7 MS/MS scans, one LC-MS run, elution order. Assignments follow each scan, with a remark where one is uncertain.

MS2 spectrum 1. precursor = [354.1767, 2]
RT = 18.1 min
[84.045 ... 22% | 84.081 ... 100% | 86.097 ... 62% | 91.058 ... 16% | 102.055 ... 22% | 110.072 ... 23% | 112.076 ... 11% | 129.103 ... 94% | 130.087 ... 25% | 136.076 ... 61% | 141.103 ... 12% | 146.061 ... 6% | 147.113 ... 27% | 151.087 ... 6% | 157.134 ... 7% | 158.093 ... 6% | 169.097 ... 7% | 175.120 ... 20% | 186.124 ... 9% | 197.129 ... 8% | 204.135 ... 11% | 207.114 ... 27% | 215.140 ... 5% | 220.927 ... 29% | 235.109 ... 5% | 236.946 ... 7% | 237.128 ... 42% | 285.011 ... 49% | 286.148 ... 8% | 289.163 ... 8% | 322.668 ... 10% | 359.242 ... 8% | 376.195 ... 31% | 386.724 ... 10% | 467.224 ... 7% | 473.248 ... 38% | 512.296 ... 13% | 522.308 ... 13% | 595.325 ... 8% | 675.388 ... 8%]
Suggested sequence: YAPSGGR
Probability: 75%
Peak annotations:
175.12  y1
289.16  y3
376.20  y4
473.25  y5
237.13  y5^2
235.11  b2
158.09  y1-NH3
207.11  a2
136.08  Imm-Y

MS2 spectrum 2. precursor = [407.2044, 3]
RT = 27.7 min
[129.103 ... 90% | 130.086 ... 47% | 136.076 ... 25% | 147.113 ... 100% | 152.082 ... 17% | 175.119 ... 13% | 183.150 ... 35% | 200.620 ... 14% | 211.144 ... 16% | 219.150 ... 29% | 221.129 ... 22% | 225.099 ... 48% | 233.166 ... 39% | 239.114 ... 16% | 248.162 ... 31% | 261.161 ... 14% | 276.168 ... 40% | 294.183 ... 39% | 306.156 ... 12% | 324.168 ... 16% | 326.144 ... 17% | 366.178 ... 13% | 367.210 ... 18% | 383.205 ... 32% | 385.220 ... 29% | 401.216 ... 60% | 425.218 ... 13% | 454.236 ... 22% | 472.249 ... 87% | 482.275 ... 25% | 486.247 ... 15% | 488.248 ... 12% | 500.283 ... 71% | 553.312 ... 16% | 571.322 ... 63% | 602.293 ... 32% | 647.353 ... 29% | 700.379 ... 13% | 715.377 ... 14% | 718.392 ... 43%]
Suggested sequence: none found
Seems to contain ions of: KGAGSVFVSHTK, 3+, precursor 406.56. Ions: y1 147.11, y2 248.16, y3 385.22, b5 401.22, y4 472.25, b6 500.28, y5 571.32, b7 647.35, y6 718.39

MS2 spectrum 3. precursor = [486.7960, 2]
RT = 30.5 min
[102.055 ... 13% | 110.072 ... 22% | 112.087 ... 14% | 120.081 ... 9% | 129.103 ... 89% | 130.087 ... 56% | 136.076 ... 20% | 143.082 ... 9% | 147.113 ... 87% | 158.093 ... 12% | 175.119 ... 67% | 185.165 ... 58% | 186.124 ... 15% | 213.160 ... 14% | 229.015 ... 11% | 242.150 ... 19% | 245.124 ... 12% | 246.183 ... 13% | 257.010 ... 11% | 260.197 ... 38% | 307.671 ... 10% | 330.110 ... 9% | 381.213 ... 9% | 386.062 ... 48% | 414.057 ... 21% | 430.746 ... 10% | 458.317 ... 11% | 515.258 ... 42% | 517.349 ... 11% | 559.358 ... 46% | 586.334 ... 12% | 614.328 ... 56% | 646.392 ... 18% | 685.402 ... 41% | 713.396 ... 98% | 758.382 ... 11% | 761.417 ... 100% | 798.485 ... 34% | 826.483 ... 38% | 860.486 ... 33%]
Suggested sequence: RTQEVVLK
Probability: 75%
Peak annotations:
147.11  y1
260.20  y2
515.26  b4
614.33  b5
307.67  b5^2
713.40  b6
826.48  b7
129.10  y1-H2O
130.09  y1-NH3
586.33  a5
685.40  a6
798.49  a7
102.06  Imm-E
112.09  Imm-R-NH3

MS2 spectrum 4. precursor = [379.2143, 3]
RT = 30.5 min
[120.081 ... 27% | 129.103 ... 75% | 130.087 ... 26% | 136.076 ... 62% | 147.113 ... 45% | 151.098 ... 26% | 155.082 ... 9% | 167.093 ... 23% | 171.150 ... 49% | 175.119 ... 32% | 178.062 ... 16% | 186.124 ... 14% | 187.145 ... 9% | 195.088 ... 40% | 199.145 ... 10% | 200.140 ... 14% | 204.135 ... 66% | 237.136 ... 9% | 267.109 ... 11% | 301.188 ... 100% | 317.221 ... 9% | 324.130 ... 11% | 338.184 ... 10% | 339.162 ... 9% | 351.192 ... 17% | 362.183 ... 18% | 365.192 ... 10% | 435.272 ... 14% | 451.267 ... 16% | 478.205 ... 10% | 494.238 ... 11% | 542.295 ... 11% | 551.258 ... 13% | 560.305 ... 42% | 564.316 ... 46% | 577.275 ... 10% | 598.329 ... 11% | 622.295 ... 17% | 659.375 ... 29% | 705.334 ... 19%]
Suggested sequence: VYFKVHNTK
Probability: 45%
Peak annotations:
147.11  y1
598.33  y5
129.10  y1-H2O
130.09  y1-NH3
120.08  Imm-F
136.08  Imm-Y

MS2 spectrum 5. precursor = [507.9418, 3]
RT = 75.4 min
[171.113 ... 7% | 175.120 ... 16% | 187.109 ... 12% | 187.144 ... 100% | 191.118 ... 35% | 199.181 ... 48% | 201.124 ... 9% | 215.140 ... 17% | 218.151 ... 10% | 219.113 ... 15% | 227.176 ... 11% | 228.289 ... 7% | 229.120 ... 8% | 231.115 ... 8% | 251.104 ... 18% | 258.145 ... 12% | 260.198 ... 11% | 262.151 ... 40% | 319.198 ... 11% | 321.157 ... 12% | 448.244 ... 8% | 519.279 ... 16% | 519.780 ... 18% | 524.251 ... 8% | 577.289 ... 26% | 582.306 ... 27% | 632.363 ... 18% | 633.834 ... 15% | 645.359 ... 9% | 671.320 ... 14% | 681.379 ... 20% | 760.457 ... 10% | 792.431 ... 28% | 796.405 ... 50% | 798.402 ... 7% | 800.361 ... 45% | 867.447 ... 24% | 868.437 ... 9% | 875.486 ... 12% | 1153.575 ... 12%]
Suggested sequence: not identified

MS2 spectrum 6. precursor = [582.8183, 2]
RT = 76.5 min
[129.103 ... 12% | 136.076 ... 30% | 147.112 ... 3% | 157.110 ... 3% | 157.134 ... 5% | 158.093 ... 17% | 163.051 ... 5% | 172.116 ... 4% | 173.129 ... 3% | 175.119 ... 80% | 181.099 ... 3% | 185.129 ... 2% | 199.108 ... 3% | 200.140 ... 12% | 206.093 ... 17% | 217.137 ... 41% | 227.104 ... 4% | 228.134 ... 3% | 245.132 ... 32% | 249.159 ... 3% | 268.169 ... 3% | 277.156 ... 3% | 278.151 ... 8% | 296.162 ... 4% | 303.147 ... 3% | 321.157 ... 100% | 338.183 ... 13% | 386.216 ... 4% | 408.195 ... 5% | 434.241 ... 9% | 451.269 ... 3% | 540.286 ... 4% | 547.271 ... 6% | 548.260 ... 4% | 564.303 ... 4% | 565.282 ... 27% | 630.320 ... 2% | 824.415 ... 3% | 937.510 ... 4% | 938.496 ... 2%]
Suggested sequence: NILTVDTFNK
Probability: 35%
Peak annotations:
147.11  y1
824.42  y7
937.51  y8
228.13  b2
129.10  y1-H2O
200.14  a2

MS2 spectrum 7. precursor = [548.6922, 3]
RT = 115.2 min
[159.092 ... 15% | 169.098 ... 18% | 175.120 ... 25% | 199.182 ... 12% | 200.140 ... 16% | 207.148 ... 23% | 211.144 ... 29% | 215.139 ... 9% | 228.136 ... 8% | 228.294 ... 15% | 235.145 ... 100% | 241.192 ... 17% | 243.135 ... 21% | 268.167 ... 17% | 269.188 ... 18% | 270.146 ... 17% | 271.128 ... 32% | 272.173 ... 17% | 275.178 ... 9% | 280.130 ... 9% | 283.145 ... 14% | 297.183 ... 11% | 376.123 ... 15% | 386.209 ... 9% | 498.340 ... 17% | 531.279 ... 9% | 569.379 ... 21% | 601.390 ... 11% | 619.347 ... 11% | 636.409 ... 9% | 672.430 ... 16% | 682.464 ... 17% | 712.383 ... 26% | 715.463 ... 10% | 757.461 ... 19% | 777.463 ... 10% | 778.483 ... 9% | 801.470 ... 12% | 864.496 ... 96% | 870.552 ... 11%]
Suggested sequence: AAAPAVLLAALLALLPR
Probability: 90%
Share of listed intensity explained: 14%
Peak annotations:
175.12  y1
272.17  y2
498.34  y4
569.38  y5
682.46  y6
778.48  b9

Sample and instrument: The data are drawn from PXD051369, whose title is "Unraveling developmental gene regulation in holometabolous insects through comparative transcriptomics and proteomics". Material from Bombyx mori was analysed. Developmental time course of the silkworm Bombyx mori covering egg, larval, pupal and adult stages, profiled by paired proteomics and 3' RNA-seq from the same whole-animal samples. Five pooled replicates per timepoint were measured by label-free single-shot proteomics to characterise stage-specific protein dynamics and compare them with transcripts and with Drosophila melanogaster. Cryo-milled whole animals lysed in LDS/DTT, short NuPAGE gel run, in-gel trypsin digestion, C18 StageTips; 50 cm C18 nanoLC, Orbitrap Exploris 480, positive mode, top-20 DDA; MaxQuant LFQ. Experimental condition: material: whole animal; time: pupa, day 3 post-pupation; stage: pupa. Protease for the digest: trypsin. Acquisition: HCD on Orbitrap Exploris 480.